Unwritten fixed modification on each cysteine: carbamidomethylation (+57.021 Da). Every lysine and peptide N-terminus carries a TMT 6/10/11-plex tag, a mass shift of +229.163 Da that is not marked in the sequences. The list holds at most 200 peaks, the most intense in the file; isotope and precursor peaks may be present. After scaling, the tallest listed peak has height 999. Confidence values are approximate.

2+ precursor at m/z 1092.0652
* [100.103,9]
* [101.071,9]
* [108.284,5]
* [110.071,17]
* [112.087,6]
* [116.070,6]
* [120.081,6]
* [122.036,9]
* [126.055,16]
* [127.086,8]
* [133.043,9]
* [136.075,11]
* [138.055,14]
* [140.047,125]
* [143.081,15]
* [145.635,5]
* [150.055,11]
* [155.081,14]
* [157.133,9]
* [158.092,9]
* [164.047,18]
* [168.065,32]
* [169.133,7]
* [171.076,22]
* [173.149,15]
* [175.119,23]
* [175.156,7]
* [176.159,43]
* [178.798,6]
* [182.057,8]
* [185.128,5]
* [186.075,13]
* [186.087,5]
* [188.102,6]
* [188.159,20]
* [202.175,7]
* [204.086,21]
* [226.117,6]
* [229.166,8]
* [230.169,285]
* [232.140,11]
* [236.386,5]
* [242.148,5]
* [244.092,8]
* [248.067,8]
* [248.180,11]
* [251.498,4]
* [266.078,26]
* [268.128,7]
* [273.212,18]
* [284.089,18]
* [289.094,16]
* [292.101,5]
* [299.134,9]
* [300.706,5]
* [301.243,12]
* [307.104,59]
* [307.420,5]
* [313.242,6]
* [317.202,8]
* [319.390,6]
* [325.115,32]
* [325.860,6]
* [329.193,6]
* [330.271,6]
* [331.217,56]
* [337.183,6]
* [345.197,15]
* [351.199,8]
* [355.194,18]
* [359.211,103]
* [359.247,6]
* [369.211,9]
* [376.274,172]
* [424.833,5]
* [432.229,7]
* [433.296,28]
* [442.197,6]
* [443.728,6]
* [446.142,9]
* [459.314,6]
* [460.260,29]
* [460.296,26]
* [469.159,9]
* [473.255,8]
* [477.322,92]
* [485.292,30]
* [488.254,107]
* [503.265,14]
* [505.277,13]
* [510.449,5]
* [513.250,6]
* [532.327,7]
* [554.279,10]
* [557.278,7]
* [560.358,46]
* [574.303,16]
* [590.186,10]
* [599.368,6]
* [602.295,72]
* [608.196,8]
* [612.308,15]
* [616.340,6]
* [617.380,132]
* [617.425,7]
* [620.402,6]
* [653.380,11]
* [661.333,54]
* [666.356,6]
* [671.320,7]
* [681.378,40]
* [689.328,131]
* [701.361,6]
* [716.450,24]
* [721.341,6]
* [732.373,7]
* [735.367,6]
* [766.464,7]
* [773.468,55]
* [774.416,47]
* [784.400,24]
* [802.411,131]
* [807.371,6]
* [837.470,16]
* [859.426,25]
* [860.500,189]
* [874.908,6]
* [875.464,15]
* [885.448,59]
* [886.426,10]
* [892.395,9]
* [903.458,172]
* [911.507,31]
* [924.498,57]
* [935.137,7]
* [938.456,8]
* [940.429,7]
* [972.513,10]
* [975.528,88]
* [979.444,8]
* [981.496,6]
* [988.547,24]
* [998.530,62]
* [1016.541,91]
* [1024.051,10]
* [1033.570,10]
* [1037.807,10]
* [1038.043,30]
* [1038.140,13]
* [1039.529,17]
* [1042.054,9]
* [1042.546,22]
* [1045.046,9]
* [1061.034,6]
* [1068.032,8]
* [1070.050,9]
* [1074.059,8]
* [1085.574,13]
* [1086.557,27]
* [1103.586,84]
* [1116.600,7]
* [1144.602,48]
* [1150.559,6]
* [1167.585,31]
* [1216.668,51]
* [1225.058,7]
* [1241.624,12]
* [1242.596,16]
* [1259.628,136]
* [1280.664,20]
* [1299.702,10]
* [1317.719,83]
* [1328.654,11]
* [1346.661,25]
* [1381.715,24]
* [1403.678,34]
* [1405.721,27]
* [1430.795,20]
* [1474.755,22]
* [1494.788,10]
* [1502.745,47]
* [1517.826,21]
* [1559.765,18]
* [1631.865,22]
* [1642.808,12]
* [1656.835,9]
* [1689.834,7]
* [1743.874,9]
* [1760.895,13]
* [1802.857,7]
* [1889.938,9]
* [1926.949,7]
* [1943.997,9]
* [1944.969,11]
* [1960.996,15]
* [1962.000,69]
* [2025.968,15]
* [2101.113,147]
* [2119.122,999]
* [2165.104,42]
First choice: EENSLTIQDSGVGM(+15.99)TK [0.99]
Modifications: oxidation on M14
Calculated mass: 2182.1193 Da
Bond coverage: 15 of 15
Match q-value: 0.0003
Precursor neutral mass: 2182.116 Da
Order not fixed by the main ion series: none
Marked peaks:
376.27	y1
477.32	y2
681.38	y4
837.47	y6
924.50	y7
1039.53	y8
1167.59	y9
1280.66	y10
1381.72	y11
1494.79	y12
359.21	b1
488.25	b2
602.30	b3
689.33	b4
802.41	b5
903.46	b6
1016.54	b7
1144.60	b8
1259.63	b9
1346.66	b10
1403.68	b11
1502.75	b12
1559.77	b13
359.25	y1-NH3
459.31	y2-H2O
460.30	y2-NH3
560.36	y3-CH4SO
617.38	y4-CH4SO
716.45	y5-CH4SO
773.47	y6-CH4SO
860.50	y7-CH4SO
975.53	y8-CH4SO
1103.59	y9-CH4SO
1150.56	y9-NH3
1216.67	y10-CH4SO
1317.72	y11-CH4SO
1430.80	y12-CH4SO
1517.83	y13-CH4SO
1631.87	y14-CH4SO
671.32	b4-H2O
784.40	b5-H2O
885.45	b6-H2O
886.43	b6-NH3
998.53	b7-H2O
1241.62	b9-H2O
1242.60	b9-NH3
1328.65	b10-H2O
1642.81	b14-CH4SO
331.22	a1
460.26	a2
574.30	a3
661.33	a4
774.42	a5
875.46	a6
988.55	a7
1116.60	a8
1474.76	a12
101.07	Q immonium
230.17	cleaved tag

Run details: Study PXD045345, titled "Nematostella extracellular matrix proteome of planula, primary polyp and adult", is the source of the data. Sample organism: Nematostella vectensis. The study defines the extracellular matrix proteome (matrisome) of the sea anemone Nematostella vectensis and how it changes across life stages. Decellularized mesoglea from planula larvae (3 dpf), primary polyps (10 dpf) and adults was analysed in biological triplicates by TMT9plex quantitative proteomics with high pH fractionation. Proteins were digested with trypsin. The instrument used was Q Exactive.